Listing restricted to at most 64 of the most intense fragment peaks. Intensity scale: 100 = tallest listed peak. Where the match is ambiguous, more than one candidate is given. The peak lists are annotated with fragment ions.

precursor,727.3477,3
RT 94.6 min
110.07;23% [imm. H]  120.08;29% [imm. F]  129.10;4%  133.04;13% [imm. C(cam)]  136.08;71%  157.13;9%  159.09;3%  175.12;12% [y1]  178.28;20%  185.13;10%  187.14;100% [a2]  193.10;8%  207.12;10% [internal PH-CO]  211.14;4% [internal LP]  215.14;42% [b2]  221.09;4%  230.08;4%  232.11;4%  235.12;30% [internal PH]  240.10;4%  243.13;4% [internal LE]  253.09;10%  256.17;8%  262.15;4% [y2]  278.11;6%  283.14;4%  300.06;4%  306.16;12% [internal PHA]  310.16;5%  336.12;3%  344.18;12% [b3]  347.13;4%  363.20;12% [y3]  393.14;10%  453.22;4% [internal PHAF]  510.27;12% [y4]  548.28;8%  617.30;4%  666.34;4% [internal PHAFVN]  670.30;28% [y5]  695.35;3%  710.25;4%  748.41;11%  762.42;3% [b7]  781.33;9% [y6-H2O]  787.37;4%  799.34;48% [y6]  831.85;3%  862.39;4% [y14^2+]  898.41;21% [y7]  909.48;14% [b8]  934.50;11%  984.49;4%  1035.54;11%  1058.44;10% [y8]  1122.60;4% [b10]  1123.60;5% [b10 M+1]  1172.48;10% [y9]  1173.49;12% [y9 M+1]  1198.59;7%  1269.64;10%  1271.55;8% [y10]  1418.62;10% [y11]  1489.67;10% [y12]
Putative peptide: TLELPHAFVNC[Carbamidomethyl]VEC[Carbamidomethyl]FTSR 0.99
Modifications: carbamidomethylation on C11 and carbamidomethylation on C14
Monoisotopic mass: 2179.0190 Da
Intensity explained: 65%
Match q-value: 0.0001
Protein: Origin recognition complex subunit 5 (Orc5, Q9WUV0)
Stretches of unproven order: T1-L2, P5-H6

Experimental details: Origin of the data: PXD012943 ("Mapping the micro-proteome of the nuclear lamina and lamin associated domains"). The sample was prepared from Mus musculus. Digest: trypsin. Recorded with HCD fragmentation (instrument: LTQ Orbitrap).